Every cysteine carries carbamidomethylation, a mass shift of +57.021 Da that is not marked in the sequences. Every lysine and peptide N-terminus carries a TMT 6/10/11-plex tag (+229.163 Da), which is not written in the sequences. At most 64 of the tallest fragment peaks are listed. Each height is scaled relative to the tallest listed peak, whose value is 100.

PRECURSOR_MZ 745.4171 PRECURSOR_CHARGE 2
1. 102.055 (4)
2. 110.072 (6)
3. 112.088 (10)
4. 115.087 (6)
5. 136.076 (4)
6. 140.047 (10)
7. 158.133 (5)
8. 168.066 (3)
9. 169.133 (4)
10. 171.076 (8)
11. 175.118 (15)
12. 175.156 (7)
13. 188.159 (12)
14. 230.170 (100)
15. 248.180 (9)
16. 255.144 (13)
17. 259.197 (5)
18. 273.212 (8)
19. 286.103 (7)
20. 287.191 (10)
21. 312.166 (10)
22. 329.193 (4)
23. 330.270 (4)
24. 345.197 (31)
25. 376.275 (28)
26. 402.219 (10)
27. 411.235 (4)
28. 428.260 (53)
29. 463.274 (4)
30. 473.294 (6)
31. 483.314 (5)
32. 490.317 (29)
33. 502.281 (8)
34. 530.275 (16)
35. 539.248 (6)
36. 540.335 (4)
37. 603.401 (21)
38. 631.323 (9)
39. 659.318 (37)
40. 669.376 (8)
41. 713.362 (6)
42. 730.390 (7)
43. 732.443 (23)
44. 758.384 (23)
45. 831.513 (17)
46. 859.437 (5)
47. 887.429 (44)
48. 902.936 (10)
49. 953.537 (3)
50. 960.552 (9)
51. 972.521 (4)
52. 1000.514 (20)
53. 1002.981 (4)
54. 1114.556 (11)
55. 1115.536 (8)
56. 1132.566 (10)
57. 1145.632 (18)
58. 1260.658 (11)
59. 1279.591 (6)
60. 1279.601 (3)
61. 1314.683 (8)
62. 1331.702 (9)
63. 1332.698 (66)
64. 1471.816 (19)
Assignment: DGQEVEINK, probability 99%
Formula: C58[13C]8H110N14[15N]2O22; Calculated monoisotopic mass: 1488.8190 Da; Precursor error: +0.5 ppm; Bond coverage: 8 of 8; Observed mass: 1488.820 Da; Cleavage: one end was not made by the enzyme
Fragment annotation:
1. 102.055 (4) (Imm-E)
2. 110.072 (6) (none)
3. 112.088 (10) (none)
4. 115.087 (6) (none)
5. 136.076 (4) (none)
6. 140.047 (10) (none)
7. 158.133 (5) (none)
8. 168.066 (3) (none)
9. 169.133 (4) (none)
10. 171.076 (8) (none)
11. 175.118 (15) (none)
12. 175.156 (7) (none)
13. 188.159 (12) (none)
14. 230.170 (100) (intact tag)
15. 248.180 (9) (none)
16. 255.144 (13) (none)
17. 259.197 (5) (none)
18. 273.212 (8) (none)
19. 286.103 (7) (none)
20. 287.191 (10) (none)
21. 312.166 (10) (none)
22. 329.193 (4) (none)
23. 330.270 (4) (none)
24. 345.197 (31) (b1)
25. 376.275 (28) (y1)
26. 402.219 (10) (b2)
27. 411.235 (4) (none)
28. 428.260 (53) (none)
29. 463.274 (4) (none)
30. 473.294 (6) (y2-NH3)
31. 483.314 (5) (none)
32. 490.317 (29) (y2)
33. 502.281 (8) (a3)
34. 530.275 (16) (b3)
35. 539.248 (6) (none)
36. 540.335 (4) (none)
37. 603.401 (21) (y3)
38. 631.323 (9) (a4)
39. 659.318 (37) (b4)
40. 669.376 (8) (none)
41. 713.362 (6) (none)
42. 730.390 (7) (a5)
43. 732.443 (23) (y4)
44. 758.384 (23) (b5)
45. 831.513 (17) (y5)
46. 859.437 (5) (a6)
47. 887.429 (44) (b6)
48. 902.936 (10) (none)
49. 953.537 (3) (none)
50. 960.552 (9) (y6)
51. 972.521 (4) (a7)
52. 1000.514 (20) (b7)
53. 1002.981 (4) (none)
54. 1114.556 (11) (b8)
55. 1115.536 (8) (none)
56. 1132.566 (10) (none)
57. 1145.632 (18) (y8)
58. 1260.658 (11) (none)
59. 1279.591 (6) (none)
60. 1279.601 (3) (none)
61. 1314.683 (8) (none)
62. 1331.702 (9) (none)
63. 1332.698 (66) (none)
64. 1471.816 (19) (none)

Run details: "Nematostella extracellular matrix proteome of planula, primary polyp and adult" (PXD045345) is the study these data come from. The sample comes from Nematostella vectensis. The sample: material: decellularized mesoglea (extracellular matrix). The proteins had been digested by trypsin. The instrument used was Q Exactive.